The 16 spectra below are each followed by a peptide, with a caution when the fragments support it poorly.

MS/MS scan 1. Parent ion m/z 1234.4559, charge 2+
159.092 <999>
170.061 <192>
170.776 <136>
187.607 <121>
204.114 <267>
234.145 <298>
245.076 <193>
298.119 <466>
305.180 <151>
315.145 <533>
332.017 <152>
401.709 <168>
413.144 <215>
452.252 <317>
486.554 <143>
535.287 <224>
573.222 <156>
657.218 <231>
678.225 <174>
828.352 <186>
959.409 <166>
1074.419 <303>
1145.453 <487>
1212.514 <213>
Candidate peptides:
#1 WQDEDESGDEMADMNDM[Oxidation]FASK via the M+1 peak (80%)
#2 WQDEDESGDEMADM[Oxidation]NDMFASK via the M+1 peak (10%)
Localization is not certain.
Protein: Uncharacterized protein CG16817-like (LOC113492686, A0A7E5VCR1); Location: 112-132
Peaks accounted for (best match): W immonium at 159.092, y2 at 234.145, int DE at 245.076, b2-NH3 at 298.119, y3 at 305.180, b2 at 315.145, b3-NH3 at 413.144, y4 at 452.252, y5-CH4SO at 535.287, b5-NH3 at 657.218, y7 at 828.352, y8 at 959.409, y9 at 1074.419, y10 at 1145.453

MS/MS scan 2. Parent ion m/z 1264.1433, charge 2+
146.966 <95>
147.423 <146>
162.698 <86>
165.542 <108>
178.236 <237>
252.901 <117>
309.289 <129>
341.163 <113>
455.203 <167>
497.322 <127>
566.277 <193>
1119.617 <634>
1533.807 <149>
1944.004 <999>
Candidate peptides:
#1 GPWNKPQADAEAAAPAPVEEPKPR via the M+1 peak (60%)
Peaks accounted for: b3 at 341.163, b4 at 455.203, y4 at 497.322, b5-NH3 at 566.277, y10 at 1119.617, y19 at 1944.004

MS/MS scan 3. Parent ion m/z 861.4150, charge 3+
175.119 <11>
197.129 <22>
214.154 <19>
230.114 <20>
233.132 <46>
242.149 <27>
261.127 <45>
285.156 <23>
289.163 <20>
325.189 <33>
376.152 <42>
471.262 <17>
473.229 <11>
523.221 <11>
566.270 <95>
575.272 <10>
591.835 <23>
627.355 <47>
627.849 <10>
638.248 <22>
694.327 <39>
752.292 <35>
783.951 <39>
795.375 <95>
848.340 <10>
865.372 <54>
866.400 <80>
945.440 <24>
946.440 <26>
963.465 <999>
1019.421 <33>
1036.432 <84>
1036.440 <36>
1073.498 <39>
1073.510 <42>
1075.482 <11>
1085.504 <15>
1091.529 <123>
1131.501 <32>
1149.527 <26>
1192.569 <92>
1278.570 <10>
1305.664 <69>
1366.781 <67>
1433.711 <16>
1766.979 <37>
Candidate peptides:
#1 M[Oxidation]LDFN[Deamidated]NINGLQLTQPATQGGYGGR (95%)
Modified residues: oxidation on M1 and deamidation on N5; Error: +0.0 ppm; Order not shown by the fragments: M1-L2, N8-G9, P15-A16, G19-Y21
Peaks accounted for: y1 at 175.119, b2-CH4SO at 197.129, int LQ-CO at 214.154, int TQ at 230.114, a2 at 233.132, int LQ at 242.149, b2 at 261.127, int ING at 285.156, y3 at 289.163, b3 at 376.152, y10-H2O++ at 473.229, b4 at 523.221, y6 at 566.270, b5 at 638.248, y7 at 694.327, b6 at 752.292, y8 at 795.375, b7 at 865.372, y10-NH3 at 946.440, y10 at 963.465, b9-NH3 at 1019.421, b9 at 1036.440, y11-H2O at 1073.510, y11 at 1091.529, b10 at 1149.527, y12 at 1192.569, y13 at 1305.664, y14 at 1433.711

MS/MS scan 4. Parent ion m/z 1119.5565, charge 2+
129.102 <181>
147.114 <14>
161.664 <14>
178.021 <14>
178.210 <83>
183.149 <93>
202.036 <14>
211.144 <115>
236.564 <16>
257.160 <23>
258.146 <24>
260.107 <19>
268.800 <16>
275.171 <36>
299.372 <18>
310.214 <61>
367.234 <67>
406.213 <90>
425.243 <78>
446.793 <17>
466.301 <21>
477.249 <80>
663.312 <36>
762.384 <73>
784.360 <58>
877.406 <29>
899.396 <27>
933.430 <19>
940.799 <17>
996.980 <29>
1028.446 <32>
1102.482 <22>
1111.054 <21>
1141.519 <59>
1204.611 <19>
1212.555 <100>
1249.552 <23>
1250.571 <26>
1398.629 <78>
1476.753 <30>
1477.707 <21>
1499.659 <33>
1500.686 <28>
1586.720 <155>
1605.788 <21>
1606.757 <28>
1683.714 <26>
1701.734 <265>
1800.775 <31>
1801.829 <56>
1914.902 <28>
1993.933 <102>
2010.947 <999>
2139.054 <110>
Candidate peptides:
#1 VKPLVDSTWALEDVGEAMQK + a sodium ion in place of a proton (+21.982 Da) (site open) (90%)
Peaks accounted for: y1-H2O at 129.102, y1 at 147.114, b2-NH3 at 211.144, y2-H2O at 257.160, y2-NH3 at 258.146, int MQ at 260.107, y2 at 275.171, int PLV at 310.214, y3 at 406.213, int PLVD at 425.243, y4 at 477.249, y6 at 663.312, y7 at 762.384, y8 at 877.406, y18-H2O++ at 996.980, y9 at 1028.446, parent-NH3++ at 1111.054, y10 at 1141.519, y11 at 1212.555, y12 at 1398.629, b13 at 1476.753, y13 at 1499.659, y14 at 1586.720, y15-H2O at 1683.714, y15 at 1701.734, y16 at 1800.775, y18-NH3 at 1993.933, y18 at 2010.947, y19 at 2139.054

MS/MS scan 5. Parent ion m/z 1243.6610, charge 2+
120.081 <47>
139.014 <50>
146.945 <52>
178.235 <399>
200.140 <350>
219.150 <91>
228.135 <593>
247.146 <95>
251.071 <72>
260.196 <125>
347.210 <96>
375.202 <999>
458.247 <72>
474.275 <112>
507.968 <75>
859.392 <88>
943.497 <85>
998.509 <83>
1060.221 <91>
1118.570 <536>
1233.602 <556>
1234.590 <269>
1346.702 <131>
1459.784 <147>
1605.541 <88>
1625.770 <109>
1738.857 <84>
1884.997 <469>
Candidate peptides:
#1 NIFVQPNTILIN[Deamidated]SNKGEEVDLK (90%)
Modified residues: deamidation on N12; Error: +0.4 ppm; Protein: Dipeptidyl peptidase 3 (LOC113495042, A0A7E5VMK3); Location: 704-725; Order not shown by the fragments: N1-I2, P6-I9, S13-D20, L21-K22
Peaks accounted for: F immonium at 120.081, a2 at 200.140, int FV-CO at 219.150, b2 at 228.135, int FV at 247.146, y2 at 260.196, a3 at 347.210, b3 at 375.202, b4 at 474.275, b18-NH3++ at 998.509, y10 at 1118.570, y11 at 1233.602, y12 at 1346.702, y13 at 1459.784, y17 at 1884.997

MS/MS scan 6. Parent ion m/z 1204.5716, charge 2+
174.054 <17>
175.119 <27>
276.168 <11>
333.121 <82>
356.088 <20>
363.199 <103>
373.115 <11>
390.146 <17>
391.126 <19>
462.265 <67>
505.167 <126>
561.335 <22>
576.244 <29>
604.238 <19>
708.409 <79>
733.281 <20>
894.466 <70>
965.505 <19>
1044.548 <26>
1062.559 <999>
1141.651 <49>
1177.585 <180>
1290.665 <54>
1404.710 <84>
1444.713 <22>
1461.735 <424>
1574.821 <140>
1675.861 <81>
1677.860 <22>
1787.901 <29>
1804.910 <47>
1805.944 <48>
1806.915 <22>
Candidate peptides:
#1 NW[Dioxidation]GDVETLGNLDPAGEFVVSTR (90%)
Modified residues: dioxidation on W2; Error: -0.2 ppm; Order not shown by the fragments: N1-W2, G15-E16
Peaks accounted for: y1 at 175.119, y2 at 276.168, b2 at 333.121, y3 at 363.199, b3-NH3 at 373.115, b3 at 390.146, int W[Dioxidation]GD at 391.126, y4 at 462.265, b4 at 505.167, y5 at 561.335, a5 at 576.244, b5 at 604.238, y6 at 708.409, b6 at 733.281, y8 at 894.466, y9 at 965.505, y10-H2O at 1044.548, y10 at 1062.559, y11 at 1177.585, y12 at 1290.665, y13 at 1404.710, y14-NH3 at 1444.713, y14 at 1461.735, y15 at 1574.821, y16 at 1675.861, y17-NH3 at 1787.901, y17 at 1804.910

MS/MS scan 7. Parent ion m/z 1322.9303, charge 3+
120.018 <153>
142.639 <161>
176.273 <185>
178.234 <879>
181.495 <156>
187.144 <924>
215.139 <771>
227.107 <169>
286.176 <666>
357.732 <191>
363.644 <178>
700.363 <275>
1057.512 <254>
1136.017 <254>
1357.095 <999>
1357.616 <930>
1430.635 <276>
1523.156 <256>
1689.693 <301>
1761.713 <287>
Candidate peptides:
#1 TLAAMTSFVESDGEGAEPKPSVSEDDEEDELPARDEL via the M+1 peak (60%)
Peaks accounted for: a2 at 187.144, b2 at 215.139, b3 at 286.176, y6 at 700.363, y9 at 1057.512, y25++ at 1357.095, y12 at 1430.635, y15 at 1761.713

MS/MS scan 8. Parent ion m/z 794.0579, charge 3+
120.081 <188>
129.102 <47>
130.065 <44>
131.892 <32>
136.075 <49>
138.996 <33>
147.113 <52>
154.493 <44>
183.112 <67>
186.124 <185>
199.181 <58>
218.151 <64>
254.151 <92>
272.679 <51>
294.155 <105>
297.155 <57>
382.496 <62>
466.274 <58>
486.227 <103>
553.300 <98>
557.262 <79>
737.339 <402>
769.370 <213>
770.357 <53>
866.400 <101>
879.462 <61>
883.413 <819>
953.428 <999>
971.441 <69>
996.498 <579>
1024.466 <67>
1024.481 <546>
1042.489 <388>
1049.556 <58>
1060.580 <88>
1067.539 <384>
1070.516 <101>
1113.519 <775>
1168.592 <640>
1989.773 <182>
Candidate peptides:
#1 [Carbamyl]-LHPMSQFSAAVTALNSESTFAK (90%)
Modified residues: carbamylation on the N-terminus; Error: -0.4 ppm; Protein: Citrate synthase (LOC113496076, A0A7E5VS57); Location: 164-185; Order not shown by the fragments: L1-H2, P3-Q6, F7-S8, S16-E17
Peaks accounted for: F immonium at 120.081, a1 at 129.102, y1 at 147.113, y3++ at 183.112, y2 at 218.151, b2 at 294.155, y4 at 466.274, b8++ at 486.227, y5 at 553.300, b10++ at 557.262, b6 at 737.339, y7 at 769.370, b7-H2O at 866.400, y8 at 883.413, b8-H2O at 953.428, b8 at 971.441, y9 at 996.498, b9-H2O at 1024.466, b9 at 1042.489, y10 at 1067.539, b10 at 1113.519, y11 at 1168.592

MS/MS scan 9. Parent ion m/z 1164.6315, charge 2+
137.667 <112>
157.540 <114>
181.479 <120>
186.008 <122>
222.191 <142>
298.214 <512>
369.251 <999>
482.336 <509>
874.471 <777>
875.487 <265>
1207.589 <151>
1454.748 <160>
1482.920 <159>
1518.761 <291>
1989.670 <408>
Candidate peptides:
#1 AIIAIITNPVN[Deamidated]SM[Oxidation]VPIASEVMK (90%)
Modified residues: deamidation on N11 and oxidation on M13; Error: +0.2 ppm; Protein: Malate dehydrogenase (LOC113495992, A0A7E5VRR1); Location: 140-161; Order not shown by the fragments: A1-I3, I6-N8, P9-V14, P15-K22
Peaks accounted for: b3 at 298.214, b4 at 369.251, b5 at 482.336, y8 at 874.471, y14 at 1518.761

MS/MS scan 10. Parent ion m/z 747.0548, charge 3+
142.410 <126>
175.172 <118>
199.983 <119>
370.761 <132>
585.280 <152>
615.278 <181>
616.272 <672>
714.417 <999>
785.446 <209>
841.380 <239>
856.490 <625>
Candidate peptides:
#1 RTN[Deamidated]DQPQINTNVAAPNKVEK via the M+1 peak (65%)
#2 RTNDQ[Deamidated]PQINTNVAAPNKVEK via the M+1 peak (15%)
Protein: Uncharacterized protein DDB_G0284459-like isoform X1 (LOC113502792, A0A7E5WHX9); Location: 240-259
Peaks accounted for (best match): b10++ at 585.280, b5 at 616.272, y6 at 714.417, y7 at 785.446, b7 at 841.380, y8 at 856.490

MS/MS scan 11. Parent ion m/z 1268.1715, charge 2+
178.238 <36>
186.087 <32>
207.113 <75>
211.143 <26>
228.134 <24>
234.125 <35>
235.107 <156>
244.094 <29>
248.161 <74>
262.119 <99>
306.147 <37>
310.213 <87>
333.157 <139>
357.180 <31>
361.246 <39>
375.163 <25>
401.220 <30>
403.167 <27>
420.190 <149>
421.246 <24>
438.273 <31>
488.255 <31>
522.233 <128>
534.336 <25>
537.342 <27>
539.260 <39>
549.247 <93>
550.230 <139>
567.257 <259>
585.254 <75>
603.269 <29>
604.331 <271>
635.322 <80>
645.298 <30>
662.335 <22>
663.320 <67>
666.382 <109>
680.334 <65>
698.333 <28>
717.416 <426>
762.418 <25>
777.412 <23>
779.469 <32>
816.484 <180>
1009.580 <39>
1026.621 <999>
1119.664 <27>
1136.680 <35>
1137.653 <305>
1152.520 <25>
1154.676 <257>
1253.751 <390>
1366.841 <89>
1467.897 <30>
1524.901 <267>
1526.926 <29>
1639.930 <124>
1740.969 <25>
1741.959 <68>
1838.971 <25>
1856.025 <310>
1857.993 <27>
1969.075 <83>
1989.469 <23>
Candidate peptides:
#1 SFANFIDTN[Deamidated]GTIVQPLVINEITK (99%)
Modified residues: deamidation on N9; Error: +0.6 ppm; Protein: Signal peptidase complex subunit 2 (LOC113493171, A0A7E5VES7); Location: 150-172; Order not shown by the fragments: S1-F2, P15-L16, N19-E20, T22-K23
Peaks accounted for: int AN at 186.087, a2 at 207.113, int PL at 211.143, int VQ at 228.134, int NF-CO at 234.125, b2 at 235.107, int NE at 244.094, y2 at 248.161, int NF at 262.119, b3 at 306.147, int PLV at 310.213, int FAN at 333.157, int INE at 357.180, y3 at 361.246, b4-NH3 at 403.167, b4 at 420.190, int IVQP at 438.273, int PLVIN at 537.342, a5 at 539.260, b5-H2O at 549.247, b5-NH3 at 550.230, b5 at 567.257, y5 at 604.331, b6-H2O at 662.335, b6-NH3 at 663.320, int PLVINE at 666.382, b6 at 680.334, y6 at 717.416, y7 at 816.484, y9 at 1026.621, y10-H2O at 1136.680, y10-NH3 at 1137.653, y10 at 1154.676, y11 at 1253.751, y12 at 1366.841, y13 at 1467.897, y14 at 1524.901, y15 at 1639.930, y16 at 1740.969, y17-NH3 at 1838.971, y17 at 1856.025, y18 at 1969.075

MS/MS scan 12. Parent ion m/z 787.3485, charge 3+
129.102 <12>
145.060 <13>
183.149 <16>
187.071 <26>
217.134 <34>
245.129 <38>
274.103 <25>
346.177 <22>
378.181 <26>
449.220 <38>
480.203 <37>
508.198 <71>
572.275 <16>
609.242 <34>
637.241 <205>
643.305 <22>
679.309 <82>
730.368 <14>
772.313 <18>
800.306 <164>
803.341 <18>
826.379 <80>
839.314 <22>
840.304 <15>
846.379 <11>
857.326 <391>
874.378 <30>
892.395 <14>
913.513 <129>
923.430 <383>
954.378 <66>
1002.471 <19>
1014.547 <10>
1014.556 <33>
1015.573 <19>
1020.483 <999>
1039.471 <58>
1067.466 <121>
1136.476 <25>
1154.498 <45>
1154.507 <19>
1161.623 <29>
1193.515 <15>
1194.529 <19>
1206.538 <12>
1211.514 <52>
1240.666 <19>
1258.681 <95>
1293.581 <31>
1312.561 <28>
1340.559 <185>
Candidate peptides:
#1 C[Carbamidomethyl]LN[Ammonia-loss]HEYGPISGEPPFTEAC[Carbamidomethyl]AK (70%)
Peaks accounted for: y1-H2O at 129.102, int SG at 145.060, int GE at 187.071, int PF-CO at 217.134, int PF at 245.129, int SGE at 274.103, int PFT at 346.177, y3 at 378.181, y4 at 449.220, a4 at 480.203, b4 at 508.198, int PPFTE at 572.275, a5 at 609.242, b5 at 637.241, int PPFTEA at 643.305, y6 at 679.309, a6 at 772.313, b6 at 800.306, y7 at 826.379, b7-H2O at 839.314, b7-NH3 at 840.304, b7 at 857.326, y8 at 923.430, b8 at 954.378, y9-H2O at 1002.471, y9 at 1020.483, a9 at 1039.471, b9 at 1067.466, b10-H2O at 1136.476, b10 at 1154.498, b11-H2O at 1193.515, y11 at 1206.538, b11 at 1211.514, y12 at 1293.581, a12 at 1312.561, b12 at 1340.559

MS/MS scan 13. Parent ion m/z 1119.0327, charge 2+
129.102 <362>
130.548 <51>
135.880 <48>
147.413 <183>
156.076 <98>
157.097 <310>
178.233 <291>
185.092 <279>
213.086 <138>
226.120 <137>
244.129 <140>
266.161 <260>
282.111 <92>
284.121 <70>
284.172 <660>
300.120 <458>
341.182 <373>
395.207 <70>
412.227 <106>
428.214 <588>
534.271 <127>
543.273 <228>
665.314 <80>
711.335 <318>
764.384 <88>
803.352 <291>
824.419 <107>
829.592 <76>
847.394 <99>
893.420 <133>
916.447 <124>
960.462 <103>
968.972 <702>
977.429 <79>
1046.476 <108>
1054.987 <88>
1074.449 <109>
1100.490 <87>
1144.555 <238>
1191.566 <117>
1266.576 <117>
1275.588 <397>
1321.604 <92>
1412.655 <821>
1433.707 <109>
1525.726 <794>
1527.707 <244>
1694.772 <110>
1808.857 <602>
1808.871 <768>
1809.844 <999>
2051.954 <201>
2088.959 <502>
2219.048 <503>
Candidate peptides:
#1 SPDKPADLHMVEIMEMQHK via the M+1 peak (99%)
Modified residues: none; Protein: T-complex protein 1 subunit zeta (LOC113496326, A0A7E5VT10); Location: 181-199; Order not shown by the fragments: S1-P2, P5-D7, M14-E15, H18-K19
Peaks accounted for: y1-H2O at 129.102, a2 at 157.097, b2 at 185.092, int PD at 213.086, int DK at 244.129, y2-H2O at 266.161, b3-H2O at 282.111, int PAD at 284.121, y2 at 284.172, b3 at 300.120, int PDK at 341.182, y3-NH3 at 395.207, y3 at 412.227, b4 at 428.214, y4 at 543.273, b7 at 711.335, y6 at 803.352, b8 at 824.419, b15++ at 847.394, y7 at 916.447, y16-NH3++ at 960.462, y16++ at 968.972, y9 at 1144.555, b11 at 1191.566, y10 at 1275.588, y11 at 1412.655, b13 at 1433.707, y12 at 1525.726, y14-NH3 at 1694.772, y15 at 1808.857, y17 at 2051.954

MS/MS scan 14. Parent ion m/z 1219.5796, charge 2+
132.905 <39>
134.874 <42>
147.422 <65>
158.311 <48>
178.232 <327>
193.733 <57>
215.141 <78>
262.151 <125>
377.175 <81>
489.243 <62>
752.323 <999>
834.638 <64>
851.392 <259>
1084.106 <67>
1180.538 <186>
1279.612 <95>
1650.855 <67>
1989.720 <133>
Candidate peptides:
#1 TIAMQNTN[Deamidated]GNIVTEVVPYDDSR (60%)
#2 TIAMQN[Deamidated]TNGNIVTEVVPYDDSR (15%)
#3 TIAMQNTNGN[Deamidated]IVTEVVPYDDSR (10%)
Peaks accounted for (best match): b2 at 215.141, y2 at 262.151, y3 at 377.175, y6 at 752.323, y7 at 851.392, y10 at 1180.538, y11 at 1279.612

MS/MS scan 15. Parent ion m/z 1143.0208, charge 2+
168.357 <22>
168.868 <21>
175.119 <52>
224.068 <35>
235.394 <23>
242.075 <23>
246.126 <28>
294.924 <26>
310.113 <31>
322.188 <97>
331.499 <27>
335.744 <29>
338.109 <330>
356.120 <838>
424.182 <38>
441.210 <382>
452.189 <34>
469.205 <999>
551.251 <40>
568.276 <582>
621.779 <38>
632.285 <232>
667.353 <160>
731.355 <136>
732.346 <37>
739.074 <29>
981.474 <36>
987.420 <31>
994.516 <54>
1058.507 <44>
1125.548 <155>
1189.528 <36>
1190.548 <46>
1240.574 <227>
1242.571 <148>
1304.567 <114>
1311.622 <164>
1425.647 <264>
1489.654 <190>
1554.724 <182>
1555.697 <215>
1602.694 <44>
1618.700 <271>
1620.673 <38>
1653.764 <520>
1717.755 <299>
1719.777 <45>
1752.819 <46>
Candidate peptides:
#1 GN[Ammonia-loss]SNLVVENADMNNVVYM[Oxidation]FR (70%)
Peaks accounted for: y1 at 175.119, b3-H2O at 224.068, b3 at 242.075, y2 at 322.188, b4-H2O at 338.109, b4 at 356.120, a5 at 441.210, y3-NH3 at 452.189, b5 at 469.205, b6-NH3 at 551.251, b6 at 568.276, y4 at 632.285, b7 at 667.353, y5 at 731.355, b10 at 981.474, y8-CH4SO at 994.516, y8 at 1058.507, y9-CH4SO at 1125.548, y10-CH4SO at 1240.574, y10 at 1304.567, y11-CH4SO at 1311.622, y12 at 1489.654, y13 at 1618.700, b16 at 1653.764, y14 at 1717.755

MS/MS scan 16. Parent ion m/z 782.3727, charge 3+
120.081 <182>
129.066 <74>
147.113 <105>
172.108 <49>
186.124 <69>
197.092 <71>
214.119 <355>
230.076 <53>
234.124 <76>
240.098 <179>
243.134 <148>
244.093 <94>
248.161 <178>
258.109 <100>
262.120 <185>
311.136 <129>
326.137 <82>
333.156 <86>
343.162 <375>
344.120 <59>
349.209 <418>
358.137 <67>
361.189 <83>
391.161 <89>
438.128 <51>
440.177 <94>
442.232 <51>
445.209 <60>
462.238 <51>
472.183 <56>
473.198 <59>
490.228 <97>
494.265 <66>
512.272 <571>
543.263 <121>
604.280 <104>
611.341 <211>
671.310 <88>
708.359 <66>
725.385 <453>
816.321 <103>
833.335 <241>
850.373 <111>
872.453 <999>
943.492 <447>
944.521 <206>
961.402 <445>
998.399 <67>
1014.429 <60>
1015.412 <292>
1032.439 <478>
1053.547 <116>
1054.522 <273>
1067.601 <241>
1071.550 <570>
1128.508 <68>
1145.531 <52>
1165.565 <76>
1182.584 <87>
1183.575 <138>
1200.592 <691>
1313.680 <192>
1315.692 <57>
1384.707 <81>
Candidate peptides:
#1 VNEFNNN[Deamidated]QALEQAFNVYTTK (45%)
#2 VNEFNN[Deamidated]NQALEQAFNVYTTK (30%)
#3 VNEFN[Deamidated]NNQALEQAFNVYTTK (25%)
Localization is not certain.
Protein: Atlastin-like isoform X1 (LOC113501762, A0A7E5WDP5); Location: 665-684
Peaks accounted for (best match): F immonium at 120.081, y1 at 147.113, a2 at 186.124, b2-NH3 at 197.092, b2 at 214.119, int NN[Deamidated] at 230.076, int FN-CO at 234.124, int EQ-H2O at 240.098, int LE at 243.134, int NE at 244.093, y2 at 248.161, int EQ at 258.109, int FN at 262.120, b3-NH3 at 326.137, int AFN at 333.156, b3 at 343.162, int NNN[Deamidated] at 344.120, y3 at 349.209, int NN[Deamidated]Q at 358.137, int FNV at 361.189, int NEF at 391.161, int QALE at 442.232, a4 at 462.238, b4 at 490.228, y4-H2O at 494.265, y4 at 512.272, y5 at 611.341, y6-NH3 at 708.359, y6 at 725.385, b7-NH3 at 816.321, y7 at 872.453, y8 at 943.492, b8 at 961.402, b9-H2O at 1014.429, b9-NH3 at 1015.412, b9 at 1032.439, y9-H2O at 1053.547, y9-NH3 at 1054.522, y9 at 1071.550, b10-NH3 at 1128.508, b10 at 1145.531, y10-H2O at 1182.584, y10-NH3 at 1183.575, y10 at 1200.592, y11 at 1313.680, y12 at 1384.707

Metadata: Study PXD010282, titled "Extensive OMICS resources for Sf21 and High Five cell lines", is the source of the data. The study covers Spodoptera frugiperda and Trichoplusia ni. The digest was prepared with trypsin. Multiply charged fragments may be listed at their singly charged m/z, since the data were charge-deconvoluted.